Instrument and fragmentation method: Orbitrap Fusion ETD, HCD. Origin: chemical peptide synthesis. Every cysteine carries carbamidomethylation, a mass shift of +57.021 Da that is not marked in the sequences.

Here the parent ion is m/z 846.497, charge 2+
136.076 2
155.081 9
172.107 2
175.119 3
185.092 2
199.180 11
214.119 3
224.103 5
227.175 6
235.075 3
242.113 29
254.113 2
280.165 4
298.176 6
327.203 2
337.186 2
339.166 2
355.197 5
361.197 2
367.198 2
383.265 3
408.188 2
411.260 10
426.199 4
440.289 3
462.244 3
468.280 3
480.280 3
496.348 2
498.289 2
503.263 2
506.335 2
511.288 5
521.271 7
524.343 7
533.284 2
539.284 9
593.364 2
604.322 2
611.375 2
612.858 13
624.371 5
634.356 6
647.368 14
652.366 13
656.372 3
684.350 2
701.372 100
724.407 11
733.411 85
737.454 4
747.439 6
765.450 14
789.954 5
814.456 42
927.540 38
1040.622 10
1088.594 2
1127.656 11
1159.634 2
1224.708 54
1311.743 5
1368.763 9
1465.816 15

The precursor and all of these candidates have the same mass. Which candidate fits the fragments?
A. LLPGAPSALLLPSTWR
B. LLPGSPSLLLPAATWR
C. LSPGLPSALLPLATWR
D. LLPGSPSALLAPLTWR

The answer is B, LLPGSPSLLLPAATWR. Ion matches (b and y): 10 for A, 22 for B, 13 for C and 16 for D.

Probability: 99%
Ion assignments: 155.081 is internal-PG, 175.119 is y1, 185.092 is internal-SP, 199.180 is a2, 224.103 is internal-PGS-18, 227.175 is b2, 242.113 is internal-PGS, 280.165 is internal-PSL-18, 298.176 is internal-PSL, 339.166 is internal-PGSP, 355.197 is internal-LPGS, 361.197 is y2, 411.260 is internal-PSLL, 426.199 is internal-PGSPS, 440.289 is a5, 462.244 is y3, 468.280 is b5, 524.343 is internal-PSLLL, 533.284 is y4, 539.284 is internal-PGSPSL, 604.322 is y5, 612.858 is y11^2+, 624.371 is a7, 634.356 is b7-18, 647.368 is y12-18^2+, 652.366 is b7, 656.372 is y12^2+, 684.350 is y6-17, 701.372 is y6, 724.407 is y14-18^2+, 733.411 is y14^2+, 737.454 is a8, 747.439 is b8-18, 765.450 is b8, 789.954 is y15^2+, 814.456 is y7, 927.540 is y8, 1040.622 is y9, 1127.656 is y10, 1224.708 is y11, 1311.743 is y12, 1368.763 is y13, 1465.816 is y14